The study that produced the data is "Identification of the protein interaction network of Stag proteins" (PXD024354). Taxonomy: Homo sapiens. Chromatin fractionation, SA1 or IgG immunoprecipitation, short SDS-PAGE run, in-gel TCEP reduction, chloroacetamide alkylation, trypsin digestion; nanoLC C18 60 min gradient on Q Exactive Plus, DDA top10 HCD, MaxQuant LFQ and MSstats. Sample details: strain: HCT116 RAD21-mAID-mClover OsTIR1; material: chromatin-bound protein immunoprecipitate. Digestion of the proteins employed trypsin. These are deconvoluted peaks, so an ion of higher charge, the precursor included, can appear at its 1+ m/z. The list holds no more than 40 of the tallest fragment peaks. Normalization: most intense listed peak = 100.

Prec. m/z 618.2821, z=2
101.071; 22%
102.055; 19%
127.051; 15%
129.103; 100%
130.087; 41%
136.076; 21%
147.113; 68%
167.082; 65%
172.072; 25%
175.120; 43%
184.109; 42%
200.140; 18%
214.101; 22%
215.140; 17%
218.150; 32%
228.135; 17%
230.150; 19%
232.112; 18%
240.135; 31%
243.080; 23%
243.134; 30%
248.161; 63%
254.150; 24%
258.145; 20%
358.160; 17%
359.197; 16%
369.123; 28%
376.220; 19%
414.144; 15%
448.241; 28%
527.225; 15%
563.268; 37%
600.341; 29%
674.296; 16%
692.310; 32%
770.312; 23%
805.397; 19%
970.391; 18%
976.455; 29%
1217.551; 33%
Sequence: QMGNLEDAETK
Reliability: high
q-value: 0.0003; Source protein: Protein ELYS (AHCTF1, Q8WYP5); Position in protein: 1376-1386; Taxon: Homo sapiens; Observed mass: 1234.550 Da
Interpreted peaks: 101.071 a1, 102.055 imm. E, 129.103 y1-H2O, 130.087 y1-NH3, 147.113 y1, 172.072 int(GN), 200.140 int(NL-CO), 215.140 int(LE-CO), 228.135 int(NL), 230.150 y2-H2O, 232.112 a2, 243.080 b2-NH3, 243.134 int(LE), 248.161 y2, 358.160 int(LED), 414.144 b4-NH3, 448.241 y4, 527.225 b5-NH3, 563.268 y5, 674.296 y6-H2O, 692.310 y6, 770.312 b7-H2O, 805.397 y7, 970.391 b9-H2O, 976.455 y9